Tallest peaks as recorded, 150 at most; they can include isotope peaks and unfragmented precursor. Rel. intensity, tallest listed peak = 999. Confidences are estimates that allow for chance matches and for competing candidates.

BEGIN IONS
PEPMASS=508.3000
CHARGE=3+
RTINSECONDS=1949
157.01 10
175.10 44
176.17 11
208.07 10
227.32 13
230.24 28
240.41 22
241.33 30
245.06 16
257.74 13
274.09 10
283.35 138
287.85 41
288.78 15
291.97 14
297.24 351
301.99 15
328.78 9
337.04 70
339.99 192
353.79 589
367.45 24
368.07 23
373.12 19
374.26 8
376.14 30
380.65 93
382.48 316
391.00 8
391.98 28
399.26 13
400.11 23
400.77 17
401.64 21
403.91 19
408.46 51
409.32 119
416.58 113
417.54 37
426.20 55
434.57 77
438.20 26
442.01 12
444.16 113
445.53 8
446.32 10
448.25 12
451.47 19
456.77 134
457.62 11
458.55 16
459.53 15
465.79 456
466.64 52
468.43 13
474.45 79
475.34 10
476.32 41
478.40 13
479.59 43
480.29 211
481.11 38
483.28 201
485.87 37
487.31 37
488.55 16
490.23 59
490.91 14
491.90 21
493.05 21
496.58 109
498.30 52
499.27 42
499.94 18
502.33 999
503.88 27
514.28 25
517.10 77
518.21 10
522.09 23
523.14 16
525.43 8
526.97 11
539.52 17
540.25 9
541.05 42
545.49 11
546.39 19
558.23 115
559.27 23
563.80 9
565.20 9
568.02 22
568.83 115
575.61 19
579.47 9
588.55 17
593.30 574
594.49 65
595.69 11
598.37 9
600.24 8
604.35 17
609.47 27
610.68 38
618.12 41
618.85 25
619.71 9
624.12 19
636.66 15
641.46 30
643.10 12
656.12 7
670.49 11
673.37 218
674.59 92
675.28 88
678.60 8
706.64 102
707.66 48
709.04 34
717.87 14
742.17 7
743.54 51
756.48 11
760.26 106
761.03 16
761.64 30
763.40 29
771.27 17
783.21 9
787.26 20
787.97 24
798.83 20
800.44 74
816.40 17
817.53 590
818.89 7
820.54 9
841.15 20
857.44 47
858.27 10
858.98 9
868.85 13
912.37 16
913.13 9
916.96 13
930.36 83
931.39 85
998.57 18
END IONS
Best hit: [+229.1629]-HLLLGSDNGVIR (99%)
PTMs: a TMT 6/10/11-plex tag on the N-terminus
Molecular formula: C64[13C]4H116N19[15N]O19
Calculated mass: 1521.8830 Da
Precursor mass error: -3.2 ppm
Explained intensity: 63%
Protein match: WD repeat-containing protein 81 (WDR81, Q562E7)
Protein's organism: Homo sapiens
Precursor neutral mass: 1521.878 Da
Residues whose order the peaks leave open: H1-L2, V10-I11
Peaks accounted for: 175.10 y1 | 444.16 y4 | 558.23 y5 | 673.37 y6 | 760.26 y7 | 380.65 y7++ | 817.53 y8 | 409.32 y8++ | 930.36 y9 | 465.79 y9++ | 480.29 b2 | 593.30 b3 | 297.24 b3++ | 706.64 b4 | 353.79 b4++ | 763.40 b5 | 382.48 b5++ | 483.28 b7++ | 568.83 b9++ | 675.28 b11++ | 456.77 y9-H2O++ | 502.33 parent-H2O+++ | 481.11 b2 isotope | 559.27 y5 isotope | 594.49 b3 isotope | 707.66 b4 isotope

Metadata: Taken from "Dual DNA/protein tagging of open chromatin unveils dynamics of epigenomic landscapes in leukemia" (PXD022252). Sampled organism(s): Homo sapiens. Conditions of this sample: material: nuclear lysate; extract: streptavidin enrichment of biotin-tagged chromatin proteins. Proteolysis: trypsin. Instrument: LTQ Orbitrap; fragmentation: CID. Fragment tolerance: 0.5 m/z.